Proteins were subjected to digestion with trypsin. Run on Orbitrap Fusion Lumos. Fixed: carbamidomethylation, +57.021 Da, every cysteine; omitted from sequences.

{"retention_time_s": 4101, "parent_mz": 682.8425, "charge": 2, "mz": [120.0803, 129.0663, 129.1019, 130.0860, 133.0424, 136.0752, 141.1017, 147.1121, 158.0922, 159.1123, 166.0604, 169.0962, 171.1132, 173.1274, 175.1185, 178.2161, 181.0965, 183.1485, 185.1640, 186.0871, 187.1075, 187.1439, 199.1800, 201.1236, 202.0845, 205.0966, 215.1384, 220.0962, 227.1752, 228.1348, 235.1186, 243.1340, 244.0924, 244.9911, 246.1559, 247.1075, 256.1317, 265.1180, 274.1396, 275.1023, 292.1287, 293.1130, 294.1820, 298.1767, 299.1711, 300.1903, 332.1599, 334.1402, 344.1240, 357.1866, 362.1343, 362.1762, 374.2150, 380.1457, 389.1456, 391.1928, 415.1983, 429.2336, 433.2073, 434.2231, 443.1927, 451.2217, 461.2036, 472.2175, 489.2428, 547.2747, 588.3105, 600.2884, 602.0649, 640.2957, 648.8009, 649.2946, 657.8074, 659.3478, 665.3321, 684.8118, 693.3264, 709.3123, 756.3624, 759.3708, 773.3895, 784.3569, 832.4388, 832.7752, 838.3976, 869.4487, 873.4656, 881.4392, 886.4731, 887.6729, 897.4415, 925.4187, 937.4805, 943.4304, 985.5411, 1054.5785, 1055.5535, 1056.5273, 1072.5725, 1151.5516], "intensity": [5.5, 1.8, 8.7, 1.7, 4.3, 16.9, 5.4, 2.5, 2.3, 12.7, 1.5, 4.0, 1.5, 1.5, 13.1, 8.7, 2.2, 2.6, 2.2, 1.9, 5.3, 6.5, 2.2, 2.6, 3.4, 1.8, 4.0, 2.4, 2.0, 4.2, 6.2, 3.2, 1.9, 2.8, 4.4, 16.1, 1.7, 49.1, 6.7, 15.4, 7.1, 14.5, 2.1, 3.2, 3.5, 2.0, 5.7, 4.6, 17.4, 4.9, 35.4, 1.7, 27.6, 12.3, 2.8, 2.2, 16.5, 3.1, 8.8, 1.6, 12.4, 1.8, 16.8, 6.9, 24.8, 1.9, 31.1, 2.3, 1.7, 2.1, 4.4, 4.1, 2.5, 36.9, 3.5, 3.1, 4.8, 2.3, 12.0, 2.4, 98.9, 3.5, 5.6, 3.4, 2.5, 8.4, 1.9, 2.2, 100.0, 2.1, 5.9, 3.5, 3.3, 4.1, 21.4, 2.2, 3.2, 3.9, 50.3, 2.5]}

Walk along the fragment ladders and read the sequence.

The precursor m/z of 682.8425 at charge 2+ translates to a neutral mass of 1363.670 Da.

y series, C-terminal residue first, counted from water plus a proton (19.018):
y1 175.1185: +156.1007 = R
y2 246.1559: +71.0374 = A
y3 374.2150: +128.0591 = Q
y4 489.2428: +115.0278 = D
y5 588.3105: +99.0677 = V
y6 659.3478: +71.0373 = A
y7 773.3895: +114.0417 = N
y8 886.4731: +113.0836 = L/I
y9 985.5411: +99.0680 = V
y10 1072.5725: +87.0314 = S
Remainder from the last y ion to MH+: 292.11 = possibly E + Y

From a start of one proton (1.007), the b ions read from the N-terminal end:
b2 293.1130: +292.1057 = possibly E + Y
b3 380.1457: +87.0327 = S

So far the sequence reads {292.1057}SVLNAVDQAR, with masses in place of the unread parts. L is written for L/I.

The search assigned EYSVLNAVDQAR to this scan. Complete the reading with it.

EY weighs 292.106, for the gap of 292.1057.
The peptide's calculated mass is 1363.673 Da.

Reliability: 0.99
Marked peaks:
886.4731,y8
773.3895,y7
1072.5725,y10
265.1180,a2
659.3478,y6
362.1343,b3-H2O
588.3105,y5
374.2150,y3
489.2428,y4
985.5411,y9
136.0752,immonium Y
461.2036,b4-H2O
275.1023,b2-H2O
293.1130,b2
175.1185,y1
159.1123,int(SV-CO)
380.1457,b3
756.3624,y7-NH3
869.4487,y8-NH3
472.2175,y4-NH3
187.1075,int(SV)
357.1866,y3-NH3
246.1559,y2
228.1348,int(LN)
169.0962,int(SV-H2O)
299.1711,int(LNA)
1055.5535,y10-NH3
759.3708,b7-H2O
158.0922,y1-NH3
300.1903,int(SVL)
186.0871,int(NA)
244.0924,int(DQ)
171.1132,int(AV)